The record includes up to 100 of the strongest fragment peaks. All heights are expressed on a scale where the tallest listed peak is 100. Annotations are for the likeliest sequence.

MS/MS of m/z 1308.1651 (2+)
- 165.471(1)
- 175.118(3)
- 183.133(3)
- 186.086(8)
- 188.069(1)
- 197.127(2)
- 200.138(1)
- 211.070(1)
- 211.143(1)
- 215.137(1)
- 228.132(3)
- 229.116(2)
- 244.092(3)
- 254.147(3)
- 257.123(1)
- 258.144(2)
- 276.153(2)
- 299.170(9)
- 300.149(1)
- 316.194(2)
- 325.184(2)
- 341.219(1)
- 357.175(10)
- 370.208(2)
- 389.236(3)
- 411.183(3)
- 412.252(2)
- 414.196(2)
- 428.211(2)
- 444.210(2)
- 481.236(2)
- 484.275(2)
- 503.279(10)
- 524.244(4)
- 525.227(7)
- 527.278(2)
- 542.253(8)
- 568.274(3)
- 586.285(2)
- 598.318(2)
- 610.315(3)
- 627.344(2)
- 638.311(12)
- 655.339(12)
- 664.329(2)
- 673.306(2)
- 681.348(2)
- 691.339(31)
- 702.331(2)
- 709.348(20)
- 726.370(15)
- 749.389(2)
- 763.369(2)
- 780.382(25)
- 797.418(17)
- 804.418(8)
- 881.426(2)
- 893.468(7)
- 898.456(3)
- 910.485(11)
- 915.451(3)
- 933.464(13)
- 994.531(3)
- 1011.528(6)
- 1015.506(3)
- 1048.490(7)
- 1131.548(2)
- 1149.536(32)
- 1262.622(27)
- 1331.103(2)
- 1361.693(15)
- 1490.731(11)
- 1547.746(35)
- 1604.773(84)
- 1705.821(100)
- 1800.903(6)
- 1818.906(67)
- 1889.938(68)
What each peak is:
276.153	y2 +EK
389.236	y3 +L
503.279	y4 +N
691.339	y6 +GM
804.418	y7 +L
933.464	y8 +E
1048.490	y9 +D
1149.536	y10 +T
1262.622	y11 +I
1361.693	y12 +V
681.348	y12^2
1490.731	y13 +E
1547.746	y14 +G
1604.773	y15 +G
1705.821	y16 +T
1818.906	y17 +L
1889.938	y18 +A
186.086	b2 +AN
299.170	b3 +L
542.253	b5 +QD
655.339	b6 +L
726.370	b7 +A
910.485	b9 +AL
258.144	y2-H2O
915.451	y8-H2O
1800.903	y17-H2O
524.244	b5-H2O
525.227	b5-NH3
638.311	b6-NH3
709.348	b7-NH3
780.382	b8-NH3
893.468	b9-NH3
627.344	a6
197.127	internal LT-H2O
200.138	internal NL-CO
215.137	internal LT
228.132	internal NL
229.116	internal DL
244.092	internal QD
357.175	internal LQD
428.211	internal QDLA
Likeliest peptide: ANLQDLAALTGGEVITDELGMNLEK 98%
Molecular formula: C111H187N29O41S; Share of listed intensity explained: 88%; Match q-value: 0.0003; Measured neutral mass: 2614.316 Da; Residues the ladder does not order: A1-N2, Q4-D5, G20-M21, E24-K25

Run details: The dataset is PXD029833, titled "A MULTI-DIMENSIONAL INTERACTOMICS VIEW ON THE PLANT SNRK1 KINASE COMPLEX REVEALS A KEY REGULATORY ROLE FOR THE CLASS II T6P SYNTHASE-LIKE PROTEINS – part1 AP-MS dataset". This sample is of Arabidopsis thaliana origin. The protease here was trypsin.